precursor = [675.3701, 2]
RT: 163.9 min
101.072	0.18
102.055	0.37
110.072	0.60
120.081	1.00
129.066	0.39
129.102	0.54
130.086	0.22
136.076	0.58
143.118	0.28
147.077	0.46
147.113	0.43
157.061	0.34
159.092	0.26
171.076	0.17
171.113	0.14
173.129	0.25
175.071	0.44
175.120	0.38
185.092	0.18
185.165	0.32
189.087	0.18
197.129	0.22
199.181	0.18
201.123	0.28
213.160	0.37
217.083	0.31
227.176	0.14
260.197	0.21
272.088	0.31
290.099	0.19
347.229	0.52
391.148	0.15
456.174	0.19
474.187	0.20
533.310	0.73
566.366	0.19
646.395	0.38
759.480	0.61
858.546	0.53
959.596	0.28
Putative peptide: SSDTTVLIWSLK [0.99]
Modifications: none
Protein match: Transducin beta-like protein 2 (TBL2, Q9Y4P3)
Residues: 207-218
Observed mass: 1348.726 Da
Stretches of unproven order: none
Labelled peaks: y1 = 147.113; y2 = 260.197; y3 = 347.229; y4 = 533.310; y5 = 646.395; y6 = 759.480; y7 = 858.546; y8 = 959.596; b2 = 175.071; b3 = 290.099; b4 = 391.148; y1-H2O = 129.102; y1-NH3 = 130.086; b2-H2O = 157.061; b3-H2O = 272.088; b5-H2O = 474.187; a2 = 147.077; TV-CO internal = 173.129; VL-CO internal = 185.165; DT-CO internal = 189.087; LI-CO internal = 199.181; TV internal = 201.123; VL internal = 213.160; DT internal = 217.083; LI internal = 227.176; W immonium = 159.092

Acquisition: The analysed material came from Homo sapiens. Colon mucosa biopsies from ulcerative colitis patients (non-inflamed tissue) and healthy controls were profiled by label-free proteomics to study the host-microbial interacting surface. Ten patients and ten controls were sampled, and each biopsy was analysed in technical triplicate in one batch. Fragmentation: HCD.